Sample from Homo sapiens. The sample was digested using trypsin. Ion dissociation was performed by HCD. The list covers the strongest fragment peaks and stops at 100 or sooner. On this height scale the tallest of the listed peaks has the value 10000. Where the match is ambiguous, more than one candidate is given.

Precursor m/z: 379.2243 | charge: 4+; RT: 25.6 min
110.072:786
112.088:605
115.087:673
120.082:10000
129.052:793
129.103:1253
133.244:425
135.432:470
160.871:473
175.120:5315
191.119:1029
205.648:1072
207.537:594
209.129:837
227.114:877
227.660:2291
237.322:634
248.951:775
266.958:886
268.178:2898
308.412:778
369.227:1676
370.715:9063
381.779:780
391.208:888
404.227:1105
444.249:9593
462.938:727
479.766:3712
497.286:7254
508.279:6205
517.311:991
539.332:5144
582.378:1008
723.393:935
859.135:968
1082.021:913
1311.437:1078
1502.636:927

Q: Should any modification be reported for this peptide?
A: No modifications to list.

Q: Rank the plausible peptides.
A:
#1 KRTLGAFSRPPQR [high, 99%]

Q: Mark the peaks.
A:
m/z 112.088: R-NH3 immonium
m/z 120.082: F immonium
m/z 175.120: y1+
m/z 268.178: b2-NH3+
m/z 369.227: b3-NH3+
m/z 370.715: y6++
m/z 391.208: int(FSR)
m/z 444.249: y7++
m/z 479.766: y8++
m/z 497.286: y4+
m/z 508.279: y9++
m/z 539.332: b5-NH3+
m/z 723.393: y6-NH3+